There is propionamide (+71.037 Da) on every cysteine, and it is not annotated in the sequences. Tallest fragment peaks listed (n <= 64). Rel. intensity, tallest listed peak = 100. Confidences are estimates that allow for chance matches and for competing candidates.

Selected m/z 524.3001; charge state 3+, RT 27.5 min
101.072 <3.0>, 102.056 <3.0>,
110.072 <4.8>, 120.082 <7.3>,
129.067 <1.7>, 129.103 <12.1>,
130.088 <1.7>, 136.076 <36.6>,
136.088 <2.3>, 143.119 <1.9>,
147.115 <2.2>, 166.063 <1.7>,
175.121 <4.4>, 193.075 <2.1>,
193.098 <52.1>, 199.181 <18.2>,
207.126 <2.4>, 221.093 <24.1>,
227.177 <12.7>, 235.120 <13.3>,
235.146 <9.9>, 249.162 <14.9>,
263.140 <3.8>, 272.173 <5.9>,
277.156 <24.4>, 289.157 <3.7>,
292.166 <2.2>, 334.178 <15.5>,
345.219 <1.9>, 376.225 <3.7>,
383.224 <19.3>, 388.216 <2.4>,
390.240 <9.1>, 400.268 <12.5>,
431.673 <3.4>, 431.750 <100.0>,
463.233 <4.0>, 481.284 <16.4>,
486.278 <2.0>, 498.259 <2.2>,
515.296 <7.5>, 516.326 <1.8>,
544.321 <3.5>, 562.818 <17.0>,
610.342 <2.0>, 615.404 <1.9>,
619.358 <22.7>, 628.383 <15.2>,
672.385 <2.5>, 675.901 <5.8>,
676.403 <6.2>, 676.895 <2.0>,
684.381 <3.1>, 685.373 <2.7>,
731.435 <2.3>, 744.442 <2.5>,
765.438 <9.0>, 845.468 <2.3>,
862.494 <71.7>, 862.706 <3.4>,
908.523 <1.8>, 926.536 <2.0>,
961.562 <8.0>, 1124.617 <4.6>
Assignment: GYILYVPHIDKPR (0.99)
Modifications: none
Molecular formula: C75H115N19O18
Theoretical neutral mass: 1569.8667 Da
Error: +7.5 ppm
Share of listed intensity explained: 87%
From protein: D-3-phosphoglycerate dehydrogenase (SAMN02745219_03140, A0A1M6LFM6)
Location: 453-465
Residues the ladder does not order: G1-Y2
Peak annotations:
101.072 <3.0> ?, 102.056 <3.0> ?,
110.072 <4.8> imm(H), 120.082 <7.3> ?,
129.067 <1.7> ?, 129.103 <12.1> ?,
130.088 <1.7> ?, 136.076 <36.6> imm(Y),
136.088 <2.3> ?, 143.119 <1.9> ?,
147.115 <2.2> ?, 166.063 <1.7> ?,
175.121 <4.4> y1, 193.075 <2.1> ?,
193.098 <52.1> a2, 199.181 <18.2> int IL-CO,
207.126 <2.4> int PH-CO, 221.093 <24.1> b2,
227.177 <12.7> int IL, 235.120 <13.3> int PH,
235.146 <9.9> int YV-CO, 249.162 <14.9> int YI-CO,
263.140 <3.8> int YV, 272.173 <5.9> y2,
277.156 <24.4> int YI, 289.157 <3.7> ?,
292.166 <2.2> ?, 334.178 <15.5> b3,
345.219 <1.9> ?, 376.225 <3.7> int LYV,
383.224 <19.3> y6^2, 388.216 <2.4> ?,
390.240 <9.1> int YIL, 400.268 <12.5> y3,
431.673 <3.4> ?, 431.750 <100.0> y7^2,
463.233 <4.0> int PHID, 481.284 <16.4> y8^2,
486.278 <2.0> ?, 498.259 <2.2> ?,
515.296 <7.5> y4, 516.326 <1.8> ?,
544.321 <3.5> ?, 562.818 <17.0> y9^2,
610.342 <2.0> ?, 615.404 <1.9> ?,
619.358 <22.7> y10^2, 628.383 <15.2> y5,
672.385 <2.5> ?, 675.901 <5.8> y11^2,
676.403 <6.2> y11^2 iso1, 676.895 <2.0> ?,
684.381 <3.1> ?, 685.373 <2.7> ?,
731.435 <2.3> ?, 744.442 <2.5> ?,
765.438 <9.0> y6, 845.468 <2.3> y7-NH3,
862.494 <71.7> y7, 862.706 <3.4> ?,
908.523 <1.8> ?, 926.536 <2.0> ?,
961.562 <8.0> y8, 1124.617 <4.6> y9

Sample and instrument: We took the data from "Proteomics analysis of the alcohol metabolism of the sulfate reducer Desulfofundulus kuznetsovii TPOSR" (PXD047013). The sample was taken from Desulfofundulus sp. TPOSR. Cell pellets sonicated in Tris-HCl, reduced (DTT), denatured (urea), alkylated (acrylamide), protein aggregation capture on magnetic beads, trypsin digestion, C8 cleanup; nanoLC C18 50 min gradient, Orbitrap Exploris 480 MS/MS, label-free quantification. The protein sample was treated with trypsin for digestion. Spectra were recorded on Orbitrap Exploris 480 using HCD fragmentation.